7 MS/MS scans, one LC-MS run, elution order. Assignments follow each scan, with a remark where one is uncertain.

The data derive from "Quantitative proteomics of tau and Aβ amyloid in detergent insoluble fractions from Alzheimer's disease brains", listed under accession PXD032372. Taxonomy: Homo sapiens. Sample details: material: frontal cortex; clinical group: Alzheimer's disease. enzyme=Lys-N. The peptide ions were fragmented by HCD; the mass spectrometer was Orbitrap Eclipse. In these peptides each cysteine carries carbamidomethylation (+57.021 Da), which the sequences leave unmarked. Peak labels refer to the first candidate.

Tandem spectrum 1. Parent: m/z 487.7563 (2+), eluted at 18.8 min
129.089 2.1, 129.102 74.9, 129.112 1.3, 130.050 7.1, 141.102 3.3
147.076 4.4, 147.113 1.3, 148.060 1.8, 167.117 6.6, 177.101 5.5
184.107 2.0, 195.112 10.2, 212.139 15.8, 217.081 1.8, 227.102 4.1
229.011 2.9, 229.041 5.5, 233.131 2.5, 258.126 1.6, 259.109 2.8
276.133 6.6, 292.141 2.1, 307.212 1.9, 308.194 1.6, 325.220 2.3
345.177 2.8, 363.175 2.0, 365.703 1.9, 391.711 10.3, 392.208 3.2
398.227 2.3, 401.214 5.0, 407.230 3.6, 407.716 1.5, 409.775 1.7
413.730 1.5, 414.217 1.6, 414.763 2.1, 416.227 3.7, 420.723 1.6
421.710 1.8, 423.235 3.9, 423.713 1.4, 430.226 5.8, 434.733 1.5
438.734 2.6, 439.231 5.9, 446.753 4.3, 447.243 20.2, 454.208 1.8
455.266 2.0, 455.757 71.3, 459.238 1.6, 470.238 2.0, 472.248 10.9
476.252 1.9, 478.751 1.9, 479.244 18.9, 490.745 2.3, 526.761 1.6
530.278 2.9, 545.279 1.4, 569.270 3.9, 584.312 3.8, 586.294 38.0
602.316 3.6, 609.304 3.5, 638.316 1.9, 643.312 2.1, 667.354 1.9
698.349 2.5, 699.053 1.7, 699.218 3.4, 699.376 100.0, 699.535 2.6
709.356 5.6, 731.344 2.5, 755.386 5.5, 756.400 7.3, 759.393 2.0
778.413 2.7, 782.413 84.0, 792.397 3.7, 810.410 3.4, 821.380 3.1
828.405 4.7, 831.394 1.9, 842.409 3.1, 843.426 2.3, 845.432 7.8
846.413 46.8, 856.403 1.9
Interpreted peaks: y6 = 699.376 | y7-CH4SO = 782.413 | parent-CH4SO^2 = 455.757 | y7 = 846.413 | y5 = 586.294 | parent-NH3^2 = 479.244 | b2-CH4SO = 212.139 | y4 = 472.248 | y7-CH4SO^2 = 391.711 | b2 = 276.133 | b7^2 = 430.226 | y3 = 401.214 | y7-H2O = 828.405 | y2-H2O = 227.102 | y5-NH3 = 569.270 | b7-NH3 = 842.409 | b2-NH3 = 259.109 | b3-CH4SO = 325.220 | parent-H2O^2 = 478.751 | b6^2 = 365.703 | b7-NH3^2 = 421.710 | b2-H2O = 258.126 | y7^2 = 423.713 | Imm-R = 129.112
Match: KM[+15.9949]LNAREP
ID confidence: 0.99
Intensity explained: 60%; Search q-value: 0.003; Protein: Vesicle-fusing ATPase (NSF, P46459); Residues: 275-282; Species: Homo sapiens; Neutral mass: 973.498 Da; Order not shown by the fragments: none

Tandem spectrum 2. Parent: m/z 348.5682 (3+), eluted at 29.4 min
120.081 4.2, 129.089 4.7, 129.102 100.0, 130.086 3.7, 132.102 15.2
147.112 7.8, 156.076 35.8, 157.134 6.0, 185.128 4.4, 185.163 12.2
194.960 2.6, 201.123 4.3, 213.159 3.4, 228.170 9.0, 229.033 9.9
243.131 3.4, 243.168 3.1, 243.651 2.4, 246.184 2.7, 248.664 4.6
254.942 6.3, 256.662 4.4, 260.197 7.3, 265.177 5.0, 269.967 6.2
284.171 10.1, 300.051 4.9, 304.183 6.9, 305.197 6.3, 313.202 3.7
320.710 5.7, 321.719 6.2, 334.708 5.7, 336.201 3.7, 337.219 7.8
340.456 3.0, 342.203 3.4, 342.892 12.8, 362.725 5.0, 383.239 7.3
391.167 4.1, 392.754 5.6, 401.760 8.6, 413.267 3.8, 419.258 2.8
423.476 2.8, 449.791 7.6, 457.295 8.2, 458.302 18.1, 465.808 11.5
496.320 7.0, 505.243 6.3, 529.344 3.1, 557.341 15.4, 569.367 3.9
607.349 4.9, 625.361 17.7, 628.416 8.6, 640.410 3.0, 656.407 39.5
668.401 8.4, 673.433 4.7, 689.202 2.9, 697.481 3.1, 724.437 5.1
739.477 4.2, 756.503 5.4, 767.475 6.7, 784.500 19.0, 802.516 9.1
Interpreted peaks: none
Match: none found
Neutral mass: 1042.683 Da

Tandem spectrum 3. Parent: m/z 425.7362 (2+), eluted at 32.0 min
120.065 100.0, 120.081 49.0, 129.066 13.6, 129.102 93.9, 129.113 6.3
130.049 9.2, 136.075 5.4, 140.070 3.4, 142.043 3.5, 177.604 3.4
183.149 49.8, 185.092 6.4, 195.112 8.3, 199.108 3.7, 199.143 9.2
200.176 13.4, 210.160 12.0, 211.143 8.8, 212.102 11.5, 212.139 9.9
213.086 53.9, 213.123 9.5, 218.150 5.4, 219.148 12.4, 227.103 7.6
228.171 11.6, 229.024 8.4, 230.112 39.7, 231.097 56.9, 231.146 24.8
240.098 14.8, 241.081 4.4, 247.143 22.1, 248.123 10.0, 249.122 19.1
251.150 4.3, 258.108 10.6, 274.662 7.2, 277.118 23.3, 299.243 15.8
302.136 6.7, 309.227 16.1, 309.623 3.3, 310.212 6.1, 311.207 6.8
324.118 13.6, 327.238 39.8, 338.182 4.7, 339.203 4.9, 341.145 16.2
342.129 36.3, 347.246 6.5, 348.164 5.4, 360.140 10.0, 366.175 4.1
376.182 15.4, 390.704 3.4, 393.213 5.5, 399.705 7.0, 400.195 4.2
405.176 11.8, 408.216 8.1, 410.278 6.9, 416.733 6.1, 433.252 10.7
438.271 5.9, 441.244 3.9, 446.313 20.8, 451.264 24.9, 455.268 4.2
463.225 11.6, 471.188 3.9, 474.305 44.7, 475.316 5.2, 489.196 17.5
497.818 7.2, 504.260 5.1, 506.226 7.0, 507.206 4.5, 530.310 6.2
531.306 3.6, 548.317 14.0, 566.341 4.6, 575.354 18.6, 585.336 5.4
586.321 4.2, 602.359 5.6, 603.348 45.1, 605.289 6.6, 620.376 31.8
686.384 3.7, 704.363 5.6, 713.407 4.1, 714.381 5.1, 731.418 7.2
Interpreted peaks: y1 = 120.065 | y2-NH3 = 231.097 | Imm-F = 120.081 | b5 = 603.348 | b4 = 474.305 | b3 = 327.238 | y2-H2O = 230.112 | a4 = 446.313 | a5 = 575.354 | b3-H2O = 309.227 | a3 = 299.243 | a2 = 200.176 | b2-H2O = 210.160 | internal-FEQ = 405.176 | b2 = 228.171 | y2 = 248.123 | y3-NH3 = 360.140 | b2-NH3 = 211.143 | y4-H2O = 506.226 | y5-H2O = 605.289 | b3-NH3 = 310.212 | parent-H2O^2 = 416.733 | y6-H2O = 704.363 | b5-H2O = 585.336 | b6-NH3 = 714.381 | y4-NH3 = 507.206 | b5-NH3 = 586.321
Match: KVVFEQT
ID confidence: 0.95
Intensity explained: 42%; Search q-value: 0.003; Protein: Triosephosphate isomerase (TPI1, P60174); Residues: 142-148; Species: Homo sapiens; Neutral mass: 849.458 Da; Order not shown by the fragments: K1-V2

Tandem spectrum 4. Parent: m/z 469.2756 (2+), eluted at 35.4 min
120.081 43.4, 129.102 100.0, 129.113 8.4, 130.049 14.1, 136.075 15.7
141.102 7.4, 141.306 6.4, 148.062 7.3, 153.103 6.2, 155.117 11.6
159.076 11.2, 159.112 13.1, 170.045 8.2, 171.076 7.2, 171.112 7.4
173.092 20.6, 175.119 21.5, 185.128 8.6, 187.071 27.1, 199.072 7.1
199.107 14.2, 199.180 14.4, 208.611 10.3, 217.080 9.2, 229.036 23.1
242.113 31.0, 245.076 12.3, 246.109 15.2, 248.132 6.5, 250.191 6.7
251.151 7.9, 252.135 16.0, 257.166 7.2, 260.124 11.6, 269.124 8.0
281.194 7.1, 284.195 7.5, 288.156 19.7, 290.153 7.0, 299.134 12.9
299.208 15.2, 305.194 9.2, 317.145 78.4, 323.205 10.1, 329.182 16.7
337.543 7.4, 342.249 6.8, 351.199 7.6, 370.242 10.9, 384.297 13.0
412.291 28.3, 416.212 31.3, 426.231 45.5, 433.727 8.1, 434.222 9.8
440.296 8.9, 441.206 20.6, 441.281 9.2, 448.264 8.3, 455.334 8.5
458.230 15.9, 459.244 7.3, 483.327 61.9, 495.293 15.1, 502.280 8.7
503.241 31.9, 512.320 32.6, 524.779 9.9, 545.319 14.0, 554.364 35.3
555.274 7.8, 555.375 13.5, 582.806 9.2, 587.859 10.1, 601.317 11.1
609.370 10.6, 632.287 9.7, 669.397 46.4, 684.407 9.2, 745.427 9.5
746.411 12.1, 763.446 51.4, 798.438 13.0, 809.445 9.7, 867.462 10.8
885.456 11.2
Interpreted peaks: b8 = 763.446 | y5 = 426.231 | b5 = 512.320 | y4 = 329.182 | b5-NH3 = 495.293 | b8-NH3 = 746.411 | b6 = 609.370 | y9 = 809.445 | b8-H2O = 745.427 | b6^2 = 305.194
Match: KALAQPPGVG
ID confidence: 0.85
Intensity explained: 15%; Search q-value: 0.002; Protein: Protein piccolo (PCLO, Q9Y6V0); Residues: 389-398; Species: Homo sapiens; Neutral mass: 936.537 Da; Order not shown by the fragments: A2-Q5, P7-G8, V9-G10

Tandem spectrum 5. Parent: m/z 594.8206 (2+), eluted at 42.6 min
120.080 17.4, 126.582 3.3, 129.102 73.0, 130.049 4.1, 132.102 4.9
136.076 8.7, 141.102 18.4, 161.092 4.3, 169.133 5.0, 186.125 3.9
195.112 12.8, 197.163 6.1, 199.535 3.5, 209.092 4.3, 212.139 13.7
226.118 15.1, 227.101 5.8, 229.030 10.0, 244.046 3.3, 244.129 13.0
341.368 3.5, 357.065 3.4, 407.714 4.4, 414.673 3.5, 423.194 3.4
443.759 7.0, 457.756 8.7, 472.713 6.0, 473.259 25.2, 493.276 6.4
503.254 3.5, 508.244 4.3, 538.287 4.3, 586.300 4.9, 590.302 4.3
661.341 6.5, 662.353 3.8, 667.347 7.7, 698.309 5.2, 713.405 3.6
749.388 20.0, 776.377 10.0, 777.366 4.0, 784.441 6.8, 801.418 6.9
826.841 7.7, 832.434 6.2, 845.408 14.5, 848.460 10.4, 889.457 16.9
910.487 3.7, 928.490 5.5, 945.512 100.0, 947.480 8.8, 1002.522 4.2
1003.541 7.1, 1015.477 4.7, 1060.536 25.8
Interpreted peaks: y8 = 945.512 | y9 = 1060.536 | y8^2 = 473.259 | y6 = 749.388 | Imm-F = 120.080 | b2-H2O = 226.118 | b2 = 244.129 | y7 = 848.460 | internal-PVGREQ = 667.347 | b2-NH3 = 227.101 | y8-NH3 = 928.490 | parent-NH3^2 = 586.300 | y1 = 132.102
Match: KDPVGREQFL
ID confidence: 0.99
Intensity explained: 42%; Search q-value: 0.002; Protein: Regulator of G-protein signaling 7 (RGS7, P49802); Residues: 339-348; Species: Homo sapiens; Neutral mass: 1187.627 Da; Order not shown by the fragments: G5-F9

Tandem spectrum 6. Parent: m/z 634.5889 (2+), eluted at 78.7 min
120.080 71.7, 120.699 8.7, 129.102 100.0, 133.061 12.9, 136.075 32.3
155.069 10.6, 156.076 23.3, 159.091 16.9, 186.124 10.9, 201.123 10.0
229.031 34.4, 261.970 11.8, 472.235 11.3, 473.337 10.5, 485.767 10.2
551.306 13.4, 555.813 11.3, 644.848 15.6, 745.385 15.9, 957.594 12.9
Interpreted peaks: none
Match: none found
Neutral mass: 1267.163 Da

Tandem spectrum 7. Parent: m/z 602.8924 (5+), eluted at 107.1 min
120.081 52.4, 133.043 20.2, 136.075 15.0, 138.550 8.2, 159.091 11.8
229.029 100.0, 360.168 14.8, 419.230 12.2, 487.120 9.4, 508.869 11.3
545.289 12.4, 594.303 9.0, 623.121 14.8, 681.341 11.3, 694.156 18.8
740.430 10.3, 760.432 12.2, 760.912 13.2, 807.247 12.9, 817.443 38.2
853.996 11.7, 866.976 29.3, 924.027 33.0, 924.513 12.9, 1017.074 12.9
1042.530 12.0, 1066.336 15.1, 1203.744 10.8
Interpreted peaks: none
Match: no confident match
Neutral mass: 3009.426 Da